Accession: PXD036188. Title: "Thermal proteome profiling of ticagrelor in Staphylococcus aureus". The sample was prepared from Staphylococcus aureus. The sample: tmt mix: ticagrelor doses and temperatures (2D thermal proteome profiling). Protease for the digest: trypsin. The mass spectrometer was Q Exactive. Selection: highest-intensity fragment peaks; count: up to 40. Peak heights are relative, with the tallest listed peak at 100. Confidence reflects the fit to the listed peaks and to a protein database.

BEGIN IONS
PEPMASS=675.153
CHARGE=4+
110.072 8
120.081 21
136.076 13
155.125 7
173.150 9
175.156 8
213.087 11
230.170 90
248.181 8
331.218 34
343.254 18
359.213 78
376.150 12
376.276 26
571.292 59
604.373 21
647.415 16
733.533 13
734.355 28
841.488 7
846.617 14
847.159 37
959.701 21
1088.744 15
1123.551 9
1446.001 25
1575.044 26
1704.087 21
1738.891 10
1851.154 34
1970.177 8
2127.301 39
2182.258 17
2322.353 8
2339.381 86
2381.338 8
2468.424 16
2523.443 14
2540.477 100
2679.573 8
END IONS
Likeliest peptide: [+229.1629]-EPDYLFEEK[+229.1629]ELLK[+229.1629]K[+229.1629] (99%)
Modified residues: a TMT 6/10/11-plex tag on the N-terminus, a TMT 6/10/11-plex tag on K9, a TMT 6/10/11-plex tag on K13 and a TMT 6/10/11-plex tag on K14; Formula: C115[13C]16H209N21[15N]4O34; Calculated mass: 2696.5812 Da; Bonds covered: 12 of 13; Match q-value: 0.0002; Observed mass: 2696.583 Da
Annotated peaks: 376.276 y1 +K[+229.1629], 733.533 y2 +K[+229.1629], 846.617 y3 +L, 959.701 y4 +L, 1088.744 y5 +E, 1446.001 y6 +K[+229.1629], 1575.044 y7 +E, 1704.087 y8 +E, 1851.154 y9 +F, 2127.301 y11 +YL, 2339.381 y13 +PD, 359.213 b1 +[+229.1629]-E, 571.292 b3 +PD, 734.355 b4 +Y, 1123.551 b7 +LFE, 1738.891 b10 +EK[+229.1629]E, 331.218 a1, 213.087 internal-PD, 376.150 internal-PDY, 120.081 F immonium, 136.076 Y immonium, 230.170 whole tag